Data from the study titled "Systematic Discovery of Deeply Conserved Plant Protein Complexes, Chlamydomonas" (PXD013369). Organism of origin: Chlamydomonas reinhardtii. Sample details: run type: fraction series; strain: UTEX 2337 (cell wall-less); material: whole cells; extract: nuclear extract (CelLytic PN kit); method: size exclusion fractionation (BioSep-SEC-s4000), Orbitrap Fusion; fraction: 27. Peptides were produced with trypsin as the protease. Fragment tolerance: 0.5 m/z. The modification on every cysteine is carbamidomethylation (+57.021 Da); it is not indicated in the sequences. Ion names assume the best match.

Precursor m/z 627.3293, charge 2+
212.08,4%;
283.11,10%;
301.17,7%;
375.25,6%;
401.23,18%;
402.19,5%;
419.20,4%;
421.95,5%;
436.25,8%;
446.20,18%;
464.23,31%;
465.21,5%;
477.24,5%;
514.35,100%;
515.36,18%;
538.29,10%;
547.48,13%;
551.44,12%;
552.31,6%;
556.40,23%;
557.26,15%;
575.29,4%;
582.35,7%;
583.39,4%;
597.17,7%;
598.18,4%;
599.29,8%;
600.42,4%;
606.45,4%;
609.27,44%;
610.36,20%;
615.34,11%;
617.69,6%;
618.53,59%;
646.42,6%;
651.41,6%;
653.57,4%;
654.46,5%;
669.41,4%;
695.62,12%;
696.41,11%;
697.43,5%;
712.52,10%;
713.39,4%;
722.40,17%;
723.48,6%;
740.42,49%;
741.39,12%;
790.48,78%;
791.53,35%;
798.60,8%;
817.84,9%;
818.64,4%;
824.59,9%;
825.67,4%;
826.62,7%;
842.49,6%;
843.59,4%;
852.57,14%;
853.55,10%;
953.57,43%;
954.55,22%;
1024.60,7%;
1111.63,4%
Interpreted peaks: 514.35 = y4 | 790.48 = y6 | 953.57 = y7 | 1024.60 = y8 | 1111.63 = y9 | 556.40 = y9++ | 301.17 = b4 | 464.23 = b5 | 740.42 = b7 | 547.48 = y9-H2O++ | 212.08 = b3-H2O | 283.11 = b4-H2O | 446.20 = b5-H2O | 609.27 = b6-H2O | 722.40 = b7-H2O | 436.25 = a5 | 599.29 = a6 | 618.53 = precursor-H2O++ | 465.21 = b5 iso1 | 515.36 = y4 iso1 | 723.48 = b7-H2O iso1 | 741.39 = b7 iso1 | 791.53 = y6 iso1 | 954.55 = y7 iso1
Sequence: AASAYYLPLER
Conf.: 99%
PTMs: none; Precursor mass error: -0.9 ppm; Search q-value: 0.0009; Protein: PDZ domain-containing protein (CHLRE_03g180650v5, A0A2K3DXQ8); Organism: Chlamydomonas reinhardtii; Observed mass: 1252.644 Da; Order not fixed by the main ion series: Y6-L7, P8-R11